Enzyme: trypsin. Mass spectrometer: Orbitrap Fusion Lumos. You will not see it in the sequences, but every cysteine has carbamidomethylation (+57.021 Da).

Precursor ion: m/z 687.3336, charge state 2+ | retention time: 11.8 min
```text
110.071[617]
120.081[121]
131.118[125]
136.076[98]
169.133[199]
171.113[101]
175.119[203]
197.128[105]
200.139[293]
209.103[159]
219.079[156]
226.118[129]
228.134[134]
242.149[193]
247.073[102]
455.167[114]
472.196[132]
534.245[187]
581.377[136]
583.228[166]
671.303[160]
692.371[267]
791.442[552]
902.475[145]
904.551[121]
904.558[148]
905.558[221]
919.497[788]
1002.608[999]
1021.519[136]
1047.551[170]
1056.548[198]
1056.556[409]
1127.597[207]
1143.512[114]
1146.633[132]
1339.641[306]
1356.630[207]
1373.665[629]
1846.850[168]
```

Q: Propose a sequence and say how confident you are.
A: DMAHQVQELFR 99%

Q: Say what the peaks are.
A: 110.07 = imm(H), 120.08 = imm(F), 175.12 = y1, 200.14 = internal-QV-CO, 209.10 = internal-AH, 219.08 = a2, 228.13 = internal-QV, 247.07 = b2, 455.17 = b4, 583.23 = b5, 692.37 = y5, 791.44 = y6, 902.48 = y7-NH3, 919.50 = y7, 1056.56 = y8, 1127.60 = y9, 1373.67 = precursor

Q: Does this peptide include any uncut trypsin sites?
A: The peptide contains none.

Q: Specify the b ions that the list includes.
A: b2, b4 and b5.

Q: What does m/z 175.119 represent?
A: You are looking at y1 at m/z 175.119, which corresponds to the last residue (R), charge 1+.